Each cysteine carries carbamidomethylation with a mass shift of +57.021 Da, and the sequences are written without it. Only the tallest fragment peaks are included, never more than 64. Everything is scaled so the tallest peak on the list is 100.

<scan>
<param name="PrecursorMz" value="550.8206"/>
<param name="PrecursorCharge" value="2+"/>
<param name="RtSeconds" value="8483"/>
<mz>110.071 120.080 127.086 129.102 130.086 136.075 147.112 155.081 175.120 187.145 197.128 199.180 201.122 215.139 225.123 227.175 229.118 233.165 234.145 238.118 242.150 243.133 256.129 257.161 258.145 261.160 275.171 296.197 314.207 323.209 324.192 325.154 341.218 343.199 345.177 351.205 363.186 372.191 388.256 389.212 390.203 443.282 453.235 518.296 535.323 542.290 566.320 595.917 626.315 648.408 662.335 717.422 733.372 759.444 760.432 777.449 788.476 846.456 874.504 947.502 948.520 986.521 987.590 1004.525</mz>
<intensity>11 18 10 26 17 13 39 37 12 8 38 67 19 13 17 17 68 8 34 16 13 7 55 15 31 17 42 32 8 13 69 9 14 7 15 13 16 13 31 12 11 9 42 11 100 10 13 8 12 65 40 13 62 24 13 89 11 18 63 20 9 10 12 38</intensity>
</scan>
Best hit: [Gln->pyro-Glu]-QLVEIFLQK (very high)
Mods: cyclisation to pyroglutamate on the N-terminus | Formula: C53H85N11O14 | Monoisotopic mass: 1099.6277 Da | Error: -1.0 ppm | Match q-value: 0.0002 | Source protein: Zinc transporter ZIP12 (SLC39A12, Q504Y0) | Precursor neutral mass: 1099.627 Da
Assignments: imm. F at 120.080, y1-H2O at 129.102, y1-NH3 at 130.086, y1 at 147.112, a2 at 197.128, int. VE-CO at 201.122, int. EI-CO at 215.139, b2 at 225.123, int. VE at 229.118, int. IF-CO at 233.165, int. LQ at 242.150, int. EI at 243.133, y2-H2O at 257.161, y2-NH3 at 258.145, int. IF at 261.160, y2 at 275.171, a3 at 296.197, b3 at 324.192, int. EIF-H2O at 372.191, y3 at 388.256, int. EIF at 390.203, b4 at 453.235, y4-NH3 at 518.296, y4 at 535.323, b5 at 566.320, y5 at 648.408, y6-H2O at 759.444, y6 at 777.449

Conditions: Sample: Homo sapiens. Conditions of this sample: material: retinal pigment epithelium, organelle-enriched fraction; clinical group: no AMD (Minnesota Grading System stage 1). The proteins were cleaved with trypsin. Instrument of acquisition: Orbitrap Fusion Lumos.